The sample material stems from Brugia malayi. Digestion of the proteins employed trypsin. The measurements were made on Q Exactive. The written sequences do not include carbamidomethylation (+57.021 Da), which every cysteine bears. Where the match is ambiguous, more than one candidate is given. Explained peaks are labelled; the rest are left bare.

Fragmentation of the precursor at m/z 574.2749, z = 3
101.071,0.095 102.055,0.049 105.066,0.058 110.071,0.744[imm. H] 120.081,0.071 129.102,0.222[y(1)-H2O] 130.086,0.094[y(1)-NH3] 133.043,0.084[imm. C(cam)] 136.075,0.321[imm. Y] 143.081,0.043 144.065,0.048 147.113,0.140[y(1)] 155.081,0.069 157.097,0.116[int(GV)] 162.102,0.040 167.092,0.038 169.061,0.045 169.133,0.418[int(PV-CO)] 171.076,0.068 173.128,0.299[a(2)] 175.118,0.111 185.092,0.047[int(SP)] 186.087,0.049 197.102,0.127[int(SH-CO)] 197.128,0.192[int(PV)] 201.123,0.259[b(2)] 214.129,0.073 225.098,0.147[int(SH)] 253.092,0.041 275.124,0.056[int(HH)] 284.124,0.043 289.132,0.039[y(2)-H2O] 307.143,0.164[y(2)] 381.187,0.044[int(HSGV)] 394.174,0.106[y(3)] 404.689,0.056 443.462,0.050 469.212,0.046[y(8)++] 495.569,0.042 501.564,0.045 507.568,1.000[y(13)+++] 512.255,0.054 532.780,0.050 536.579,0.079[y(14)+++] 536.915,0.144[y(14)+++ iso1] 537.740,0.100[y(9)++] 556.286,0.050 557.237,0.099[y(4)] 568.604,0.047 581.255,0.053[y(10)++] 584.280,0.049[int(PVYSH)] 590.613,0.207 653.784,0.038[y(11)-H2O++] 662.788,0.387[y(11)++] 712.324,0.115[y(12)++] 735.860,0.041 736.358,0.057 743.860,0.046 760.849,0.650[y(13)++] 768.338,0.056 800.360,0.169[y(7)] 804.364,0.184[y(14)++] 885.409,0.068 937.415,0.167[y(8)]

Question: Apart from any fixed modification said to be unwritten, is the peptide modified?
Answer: Negative.

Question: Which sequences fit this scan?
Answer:
* ISPVYSHHSGVYSCK - almost certain